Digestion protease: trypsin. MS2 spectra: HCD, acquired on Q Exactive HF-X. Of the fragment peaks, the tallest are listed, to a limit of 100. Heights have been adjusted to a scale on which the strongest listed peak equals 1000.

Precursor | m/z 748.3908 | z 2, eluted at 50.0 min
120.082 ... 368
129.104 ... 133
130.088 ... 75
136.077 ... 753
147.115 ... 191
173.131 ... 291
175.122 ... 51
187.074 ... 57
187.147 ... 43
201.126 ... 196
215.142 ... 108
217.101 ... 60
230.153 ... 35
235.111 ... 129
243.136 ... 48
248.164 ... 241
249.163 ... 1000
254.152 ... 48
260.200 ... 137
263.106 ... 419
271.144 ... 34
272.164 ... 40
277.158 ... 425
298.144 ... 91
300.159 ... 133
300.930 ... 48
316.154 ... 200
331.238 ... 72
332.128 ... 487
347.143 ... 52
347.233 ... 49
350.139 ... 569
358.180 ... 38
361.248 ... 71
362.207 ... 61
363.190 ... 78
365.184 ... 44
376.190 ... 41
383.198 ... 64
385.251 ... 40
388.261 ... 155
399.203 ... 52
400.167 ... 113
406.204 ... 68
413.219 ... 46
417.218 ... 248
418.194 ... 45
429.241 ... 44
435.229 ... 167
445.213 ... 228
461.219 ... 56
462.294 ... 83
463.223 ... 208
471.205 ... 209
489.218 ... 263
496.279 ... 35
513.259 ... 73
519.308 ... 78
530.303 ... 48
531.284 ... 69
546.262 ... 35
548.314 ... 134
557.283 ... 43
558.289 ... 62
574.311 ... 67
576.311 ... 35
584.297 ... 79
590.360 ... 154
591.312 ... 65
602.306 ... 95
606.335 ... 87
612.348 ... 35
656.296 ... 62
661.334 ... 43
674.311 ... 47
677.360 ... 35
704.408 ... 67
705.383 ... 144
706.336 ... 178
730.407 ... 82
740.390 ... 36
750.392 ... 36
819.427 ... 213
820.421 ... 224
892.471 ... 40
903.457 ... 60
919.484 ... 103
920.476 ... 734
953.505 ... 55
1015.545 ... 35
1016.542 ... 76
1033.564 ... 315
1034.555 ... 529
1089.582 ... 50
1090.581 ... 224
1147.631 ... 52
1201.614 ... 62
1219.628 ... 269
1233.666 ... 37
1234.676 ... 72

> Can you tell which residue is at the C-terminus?
The residue is lysine (K).

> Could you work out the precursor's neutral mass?
In daltons, 1494.767, from (m/z − 1.00728) × 2.

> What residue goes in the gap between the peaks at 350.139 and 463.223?
Spacing 113.084 -> leucine or isoleucine (L/I), residue mass 113.084.

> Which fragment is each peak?
147.115 y(1), 248.164 y(2), 361.248 y(3), 462.294 y(4), 590.360 y(6), 704.408 y(7), 819.427 y(8), 920.476 y(9), 1033.564 y(10), 1233.666 y(12), 263.106 b(2), 350.139 b(3), 463.223 b(4), 576.311 b(5), 677.360 b(6), 129.104 y(1)-H2O, 130.088 y(1)-NH3, 230.153 y(2)-H2O, 903.457 y(9)-NH3, 1015.545 y(10)-H2O, 1016.542 y(10)-NH3, 332.128 b(3)-H2O, 445.213 b(4)-H2O, 558.289 b(5)-H2O, 235.111 a(2), 435.229 a(4), 548.314 a(5), 298.144 internal-DSI-H2O, 316.154 internal-DSI, 429.241 internal-DSIL, 120.082 imm. F

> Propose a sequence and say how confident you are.
FDSILTDNGATITK 0.90

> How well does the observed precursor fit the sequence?
Calculated m/z: 748.3856; error: +7.0 ppm.

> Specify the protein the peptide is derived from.
Small ribosomal subunit protein bS6 (rpsF, A0A9Q3SWN7, Leuconostoc gasicomitatum), residues 27 to 40.

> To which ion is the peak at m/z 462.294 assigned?
At m/z 462.294 the ion is y(4), which denotes the last 4 residues (TITK), charge 1+.

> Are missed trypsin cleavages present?
None were missed.